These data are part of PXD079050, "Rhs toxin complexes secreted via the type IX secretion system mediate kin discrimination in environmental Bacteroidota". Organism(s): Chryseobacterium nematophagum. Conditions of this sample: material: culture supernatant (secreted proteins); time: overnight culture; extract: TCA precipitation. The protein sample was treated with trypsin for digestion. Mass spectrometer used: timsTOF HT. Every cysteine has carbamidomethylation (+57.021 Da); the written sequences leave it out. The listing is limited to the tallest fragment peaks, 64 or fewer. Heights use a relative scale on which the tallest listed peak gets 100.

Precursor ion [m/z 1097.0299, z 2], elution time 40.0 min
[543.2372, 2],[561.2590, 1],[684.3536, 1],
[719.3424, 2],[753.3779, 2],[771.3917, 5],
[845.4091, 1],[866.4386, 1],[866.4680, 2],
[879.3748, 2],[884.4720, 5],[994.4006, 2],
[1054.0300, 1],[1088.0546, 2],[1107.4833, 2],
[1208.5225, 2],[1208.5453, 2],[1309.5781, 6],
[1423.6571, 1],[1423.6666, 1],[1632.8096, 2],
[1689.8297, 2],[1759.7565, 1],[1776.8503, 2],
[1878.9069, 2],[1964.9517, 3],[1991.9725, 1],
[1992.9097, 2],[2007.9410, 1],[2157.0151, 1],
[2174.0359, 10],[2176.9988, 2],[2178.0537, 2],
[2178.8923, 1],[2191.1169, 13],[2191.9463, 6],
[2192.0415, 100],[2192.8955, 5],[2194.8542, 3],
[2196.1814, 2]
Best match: TVDTSGPIITTLDCSNTANGR
Estimated confidence: 0.99
Theoretical neutral mass: 2192.0379 Da | Mass error: +3.3 ppm | Cleavages seen: 11 of 20 | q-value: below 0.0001 | Source protein: Uncharacterized protein (D1632_01870, A0A3M7LDF6) | Position in protein: 232-252 | Species: Chryseobacterium nematophagum | Precursor neutral mass: 2192.045 Da
Labelled peaks: b6-H2O = 543.2372 | b6 = 561.2590 | y7 = 719.3424 | b8-H2O = 753.3779 | b8 = 771.3917 | y16++ = 845.4091 | b9-H2O = 866.4680 | y8 = 879.3748 | b9 = 884.4720 | y9 = 994.4006 | y10 = 1107.4833 | y11 = 1208.5225 | y12 = 1309.5781 | y15 = 1632.8096 | y16 = 1689.8297 | b17 = 1776.8503 | y19 = 1992.9097